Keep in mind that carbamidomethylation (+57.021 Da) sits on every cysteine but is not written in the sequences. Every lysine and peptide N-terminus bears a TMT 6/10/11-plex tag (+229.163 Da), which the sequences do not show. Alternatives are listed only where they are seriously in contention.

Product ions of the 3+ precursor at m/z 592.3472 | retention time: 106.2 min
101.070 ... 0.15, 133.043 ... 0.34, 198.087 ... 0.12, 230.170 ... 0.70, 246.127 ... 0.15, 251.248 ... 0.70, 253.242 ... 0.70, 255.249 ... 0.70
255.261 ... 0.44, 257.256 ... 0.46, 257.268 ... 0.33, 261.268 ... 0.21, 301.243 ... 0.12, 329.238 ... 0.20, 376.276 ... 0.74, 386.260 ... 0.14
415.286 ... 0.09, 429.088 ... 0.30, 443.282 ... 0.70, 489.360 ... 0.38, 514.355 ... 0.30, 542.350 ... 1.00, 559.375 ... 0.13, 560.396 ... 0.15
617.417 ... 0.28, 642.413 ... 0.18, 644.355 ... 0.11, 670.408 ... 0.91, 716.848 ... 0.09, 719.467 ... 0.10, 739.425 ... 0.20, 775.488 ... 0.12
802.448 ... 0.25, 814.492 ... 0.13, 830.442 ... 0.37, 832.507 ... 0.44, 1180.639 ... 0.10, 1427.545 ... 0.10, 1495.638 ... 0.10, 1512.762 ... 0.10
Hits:
- VGGVQCLGGTGALK, almost certain, 99%
Formula: C71[13C]8H137N19[15N]2O22S
Monoisotopic mass: 1774.0177 Da
Explained intensity: 60%
Backbone bonds with an ion: 12 of 13
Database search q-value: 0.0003
Peak labels: 101.070 [immonium Q], 133.043 [immonium C(cam)], 230.170 [tag ion], 301.243 [a1], 329.238 [b1], 376.276 [y1], 386.260 [b2], 415.286 [a3], 443.282 [b3], 489.360 [y2], 514.355 [a4], 542.350 [b4], 560.396 [y3], 617.417 [y4], 642.413 [a5], 670.408 [b5], 775.488 [y6], 802.448 [a6], 814.492 [y7-H2O], 830.442 [b6], 832.507 [y7]

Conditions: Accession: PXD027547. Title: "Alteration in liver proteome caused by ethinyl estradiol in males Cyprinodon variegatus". The sample analysed here came from Cyprinodon variegatus. Liver proteins extracted in urea/thiourea/CHAPS by sonication, acetone precipitated, trypsin digested, TMT10-plex labelled, pooled, high-pH reversed-phase fractionated into 8 fractions; nanoLC (EASY-nLC) ESI-MS/MS on LTQ Orbitrap Elite. Sample details: run type: fraction series; material: liver; sex: male; TMT mix: 5 ethinyl estradiol 100 ng/L pools and 5 solvent control (DMSO) pools; time: 7 days exposure. For digestion, trypsin was used. Instrument = LTQ Orbitrap Elite.